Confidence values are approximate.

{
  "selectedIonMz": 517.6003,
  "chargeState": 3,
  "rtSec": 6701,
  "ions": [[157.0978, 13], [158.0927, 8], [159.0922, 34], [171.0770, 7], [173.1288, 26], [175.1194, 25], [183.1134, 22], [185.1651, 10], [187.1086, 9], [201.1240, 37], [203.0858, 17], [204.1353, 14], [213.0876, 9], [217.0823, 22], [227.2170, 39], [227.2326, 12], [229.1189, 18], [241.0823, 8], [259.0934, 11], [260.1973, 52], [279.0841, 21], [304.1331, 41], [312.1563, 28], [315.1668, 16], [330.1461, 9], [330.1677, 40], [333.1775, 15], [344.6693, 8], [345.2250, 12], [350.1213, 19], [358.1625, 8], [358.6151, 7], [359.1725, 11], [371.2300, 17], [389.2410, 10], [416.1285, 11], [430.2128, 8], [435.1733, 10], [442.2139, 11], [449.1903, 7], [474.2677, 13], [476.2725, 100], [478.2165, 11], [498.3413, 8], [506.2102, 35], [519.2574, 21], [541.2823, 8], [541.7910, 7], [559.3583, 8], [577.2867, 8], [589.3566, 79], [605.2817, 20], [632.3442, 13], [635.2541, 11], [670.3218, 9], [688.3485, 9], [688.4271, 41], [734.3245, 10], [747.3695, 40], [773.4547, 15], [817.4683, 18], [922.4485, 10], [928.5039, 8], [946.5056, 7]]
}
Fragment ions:
- 260.20: y2 +LK
- 389.24: y3 +E
- 476.27: y4 +S
- 589.36: y5 +I
- 688.43: y6 +V
- 817.47: y7 +E
- 946.51: y8 +E
- 157.10: b2 +GV
- 304.13: b3 +M(ox)
- 435.17: b4 +M
- 506.21: b5 +A
- 605.28: b6 +V
- 734.32: b7 +E
- 371.23: y3-H2O
- 928.50: y8-H2O
- 442.21: b5-CH4SO
- 541.28: b6-CH4SO
- 670.32: b7-CH4SO
- 478.22: a5
- 577.29: a6
- 173.13: IS-CO internal
- 183.11: IS-H2O internal
- 201.12: IS internal
- 203.09: MA internal
- 217.08: SE internal
- 229.12: VE internal
- 241.08: EE-H2O internal
- 259.09: EE internal
- 279.08: M(ox)M internal
- 312.16: ISE-H2O internal
- 330.17: ISE internal
- 350.12: M(ox)MA internal
- 358.16: VEE internal
- 449.19: VM(ox)MA internal
Best candidate: GVM(ox)MAVEEVISELK, 90%; or GVMM(ox)AVEEVISELK, 5%
Monoisotopic mass: 1549.7732 Da | Error: +3.8 ppm | Explained intensity: 65% | Cleavages seen: 11 of 13 | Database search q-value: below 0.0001 | Protein match: 60 kDa heat shock protein, mitochondrial (hspd1, Q803B0) | Species: Danio rerio | Measured neutral mass: 1549.779 Da

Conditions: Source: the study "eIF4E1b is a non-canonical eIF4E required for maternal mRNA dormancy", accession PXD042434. In terms of species, the sample is from Danio rerio. Digestion protease: trypsin. Tandem mass spectra were obtained by HCD.